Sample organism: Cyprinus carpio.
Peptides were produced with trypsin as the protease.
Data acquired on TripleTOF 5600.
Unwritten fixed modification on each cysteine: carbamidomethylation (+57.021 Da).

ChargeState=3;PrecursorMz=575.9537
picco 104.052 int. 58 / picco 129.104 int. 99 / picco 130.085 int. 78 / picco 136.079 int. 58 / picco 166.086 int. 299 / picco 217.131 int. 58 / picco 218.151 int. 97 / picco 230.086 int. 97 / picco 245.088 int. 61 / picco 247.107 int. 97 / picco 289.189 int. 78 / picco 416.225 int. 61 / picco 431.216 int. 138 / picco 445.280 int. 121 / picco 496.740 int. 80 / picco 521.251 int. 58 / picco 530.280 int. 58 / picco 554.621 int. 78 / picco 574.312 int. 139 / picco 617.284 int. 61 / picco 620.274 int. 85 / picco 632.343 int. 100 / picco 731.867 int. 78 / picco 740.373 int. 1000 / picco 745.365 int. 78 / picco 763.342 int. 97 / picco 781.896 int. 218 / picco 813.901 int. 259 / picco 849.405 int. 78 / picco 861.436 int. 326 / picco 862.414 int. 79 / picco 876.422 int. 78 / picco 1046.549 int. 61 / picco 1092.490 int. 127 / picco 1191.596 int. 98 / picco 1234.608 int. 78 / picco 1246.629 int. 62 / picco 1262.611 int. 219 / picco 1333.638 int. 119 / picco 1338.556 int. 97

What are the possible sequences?
VM(ox)SEIREQYEGVAAK 99%

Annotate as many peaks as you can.
740.373 [y13++] | 813.901 [y14++] | 781.896 [y14-CH4SO++] | 431.216 [b7++] | 445.280 [y5] | 632.343 [y11++] | 129.104 [y1-H2O] | 218.151 [y2] | 247.107 [b2] | 130.085 [y1-NH3] | 289.189 [y3] | 731.867 [y13-NH3++] | 104.052 [imm(M)] | 136.079 [imm(Y)]